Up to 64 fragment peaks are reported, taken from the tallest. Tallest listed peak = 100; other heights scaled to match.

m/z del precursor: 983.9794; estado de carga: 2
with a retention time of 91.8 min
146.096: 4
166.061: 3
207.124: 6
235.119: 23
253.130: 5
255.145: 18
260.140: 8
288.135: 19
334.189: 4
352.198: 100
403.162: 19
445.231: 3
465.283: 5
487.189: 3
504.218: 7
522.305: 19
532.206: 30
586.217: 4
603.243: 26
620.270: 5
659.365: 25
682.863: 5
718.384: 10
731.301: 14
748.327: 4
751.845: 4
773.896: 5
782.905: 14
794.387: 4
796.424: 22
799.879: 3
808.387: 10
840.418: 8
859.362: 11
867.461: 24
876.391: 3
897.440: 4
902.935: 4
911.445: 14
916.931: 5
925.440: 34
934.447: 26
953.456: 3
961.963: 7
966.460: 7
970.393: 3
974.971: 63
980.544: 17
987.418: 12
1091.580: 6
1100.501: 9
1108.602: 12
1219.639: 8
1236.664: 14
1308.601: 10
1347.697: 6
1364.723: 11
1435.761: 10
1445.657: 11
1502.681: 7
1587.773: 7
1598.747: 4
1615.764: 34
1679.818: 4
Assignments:
y2 +HV 255.145
y3 +P 352.198
y4 +L 465.283
y5 +G 522.305
y6 +H 659.365
y7 +H 796.424
y8 +A 867.461
y9 +L 980.544
y10 +Q 1108.602
y11 +Q 1236.664
y12 +Q 1364.723
y12++ 682.863
y13 +A 1435.761
y13++ 718.384
y14++ +E 782.905
y15 +D 1679.818
y15++ 840.418
y16++ +N 897.440
b2 +[Delta:H(2)C(2)]-FN 288.135
b3 +D 403.162
b4 +E 532.206
b5 +A 603.243
b6 +Q 731.301
b7 +Q 859.362
b8 +Q 987.418
b9 +L 1100.501
b11 +AH 1308.601
b12 +H 1445.657
b13 +G 1502.681
b13++ 751.845
b14 +L 1615.764
b14++ 808.387
b16++ +PH 925.440
y3-H2O 334.189
y10-NH3 1091.580
y11-NH3 1219.639
y12-NH3 1347.697
y14-H2O++ 773.896
b5-NH3 586.217
b8-NH3 970.393
b14-NH3 1598.747
b14-NH3++ 799.879
b16-NH3++ 916.931
a1 146.096
a2 260.140
a14 1587.773
parent-H2O++ 974.971
int PH-CO 207.124
int PH 235.119
int HHGL 445.231
Top candidate: [Delta:H(2)C(2)]-FNDEAQQQLAHHGLPHV
P(correct): 0.60

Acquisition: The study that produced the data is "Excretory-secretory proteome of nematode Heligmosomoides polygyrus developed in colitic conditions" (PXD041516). In terms of species, the sample is from Heligmosomoides polygyrus bakeri. L4 larvae collected 6 days post infection, cultured in vitro by sex; excretory-secretory proteins trypsin digested; LC-MS/MS on LTQ Orbitrap Elite (HCD); Mascot search against NCBInr Nematoda. Sample conditions: material: excretory-secretory products; time: L4 stage (6 days post infection). The enzyme used for digestion was trypsin. What were the spectra measured on? LTQ Orbitrap Elite.